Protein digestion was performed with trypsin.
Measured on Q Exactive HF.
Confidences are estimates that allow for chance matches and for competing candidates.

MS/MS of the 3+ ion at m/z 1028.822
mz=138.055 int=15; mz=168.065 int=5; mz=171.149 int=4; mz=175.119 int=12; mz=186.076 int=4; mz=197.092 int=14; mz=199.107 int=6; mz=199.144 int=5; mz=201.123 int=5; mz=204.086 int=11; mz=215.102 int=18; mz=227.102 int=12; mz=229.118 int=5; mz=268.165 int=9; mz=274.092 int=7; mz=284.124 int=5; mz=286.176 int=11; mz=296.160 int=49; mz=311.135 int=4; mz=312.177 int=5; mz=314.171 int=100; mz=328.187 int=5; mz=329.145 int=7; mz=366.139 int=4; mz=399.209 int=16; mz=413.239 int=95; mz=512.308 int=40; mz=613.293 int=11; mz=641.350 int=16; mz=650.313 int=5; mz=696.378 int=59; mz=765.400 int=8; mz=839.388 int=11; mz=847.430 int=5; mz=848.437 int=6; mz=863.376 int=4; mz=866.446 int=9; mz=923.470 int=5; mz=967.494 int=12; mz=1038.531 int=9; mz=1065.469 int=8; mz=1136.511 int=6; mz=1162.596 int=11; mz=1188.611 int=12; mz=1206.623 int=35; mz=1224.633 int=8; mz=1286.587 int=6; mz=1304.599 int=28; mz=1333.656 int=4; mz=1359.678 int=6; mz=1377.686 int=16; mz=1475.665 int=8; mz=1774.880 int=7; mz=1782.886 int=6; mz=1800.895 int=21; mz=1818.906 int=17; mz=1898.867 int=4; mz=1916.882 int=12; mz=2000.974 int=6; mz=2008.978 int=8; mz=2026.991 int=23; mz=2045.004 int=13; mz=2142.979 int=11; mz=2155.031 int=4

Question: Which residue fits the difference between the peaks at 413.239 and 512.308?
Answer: Gap 99.069: valine (V), residue mass 99.068.

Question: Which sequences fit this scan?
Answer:
#1 (+42.01)-ATVVVEATEPEPSGSIGNPAATTS(+79.97)PSLSHR, 99%

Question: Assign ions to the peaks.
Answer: 171.149 internal VV-CO; 175.119 y(1); 197.092 b(2)-H2O; 199.107 internal EP-CO; 199.144 internal VV; 201.123 internal TV; 215.102 b(2); 227.102 internal EP; 229.118 internal VE; 286.176 a(3); 296.160 b(3)-H2O; 312.177 y(2); 314.171 b(3); 328.187 internal VVE; 329.145 internal PSGS; 399.209 y(3); 413.239 b(4); 512.308 b(5); 641.350 b(6); 696.378 y(6); 765.400 y(7)-H3PO4; 863.376 y(7); 866.446 y(8)-H3PO4; 967.494 y(9)-H3PO4; 1038.531 y(10)-H3PO4; 1065.469 y(9); 1136.511 y(10); 1206.623 y(12)-H3PO4; 1286.587 y(12)-H2O; 1304.599 y(12); 1377.686 y(14)-H3PO4; 1475.665 y(14); 1818.906 y(19)-H3PO4; 1898.867 y(19)-H2O; 1916.882 y(19); 2045.004 y(21)-H3PO4; 2142.979 y(21)

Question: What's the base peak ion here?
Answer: Ion: b(3). m/z: 314.171. Corresponds to the first 3 residues (ATV), charge 1+.

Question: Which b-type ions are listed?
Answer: b2, b3, b4, b5 and b6.

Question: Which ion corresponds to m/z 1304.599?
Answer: The peak at m/z 1304.599 comes from y(12), that is, the last 12 residues (PAATTSPSLSHR), charge 1+.

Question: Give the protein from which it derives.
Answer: Microtubule-associated protein 1B (Map1b, P15205), residues 2 to 31.